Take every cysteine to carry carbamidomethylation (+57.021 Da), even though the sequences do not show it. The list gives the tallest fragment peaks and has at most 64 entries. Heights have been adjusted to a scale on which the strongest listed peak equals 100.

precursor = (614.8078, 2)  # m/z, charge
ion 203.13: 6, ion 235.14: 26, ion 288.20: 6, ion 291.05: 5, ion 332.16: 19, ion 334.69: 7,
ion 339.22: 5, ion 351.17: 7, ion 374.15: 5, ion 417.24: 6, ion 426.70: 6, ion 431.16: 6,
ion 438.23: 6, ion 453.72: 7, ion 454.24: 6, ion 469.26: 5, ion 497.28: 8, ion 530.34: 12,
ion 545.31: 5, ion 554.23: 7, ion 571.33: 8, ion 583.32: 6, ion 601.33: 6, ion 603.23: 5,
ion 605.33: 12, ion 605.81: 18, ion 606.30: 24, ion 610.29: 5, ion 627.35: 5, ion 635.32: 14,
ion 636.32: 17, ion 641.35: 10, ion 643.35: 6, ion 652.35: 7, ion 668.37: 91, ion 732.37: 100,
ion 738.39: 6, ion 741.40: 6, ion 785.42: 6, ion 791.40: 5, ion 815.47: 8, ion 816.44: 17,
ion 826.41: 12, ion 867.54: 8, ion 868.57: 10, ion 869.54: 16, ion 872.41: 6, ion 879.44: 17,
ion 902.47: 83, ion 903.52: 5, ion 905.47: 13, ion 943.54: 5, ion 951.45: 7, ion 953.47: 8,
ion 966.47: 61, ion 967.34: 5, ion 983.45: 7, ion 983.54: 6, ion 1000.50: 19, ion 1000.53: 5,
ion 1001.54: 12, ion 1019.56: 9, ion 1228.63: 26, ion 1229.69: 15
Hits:
#1 YVSFPAM[+15.9949]ELR (confident, 99%)
Theoretical neutral mass: 1227.5958 Da; Mass error: +4.3 ppm; Backbone bonds with an ion: 5 of 9; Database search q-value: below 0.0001; Precursor neutral mass: 1227.601 Da; Residues whose order the peaks leave open: Y1-V2, A6-M7, E8-R10
Peak assignments: 235.14: a2 | 332.16: b3-H2O | 417.24: y3 | 605.81: parent-H2O²⁺ | 606.30: parent-H2O²⁺ isotope | 635.32: y5 | 668.37: y6-CH4SO | 732.37: y6 | 879.44: y7 | 902.47: y8-CH4SO | 966.47: y8 | 1001.54: y9-CH4SO

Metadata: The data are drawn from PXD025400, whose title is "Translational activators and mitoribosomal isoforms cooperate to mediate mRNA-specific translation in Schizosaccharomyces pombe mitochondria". This sample is of Schizosaccharomyces pombe 927 origin. Sample details: material: mitochondria; extract: anti-cMyc immunoprecipitate. Peptides were produced with trypsin as the protease. These spectra were measured on timsTOF Pro.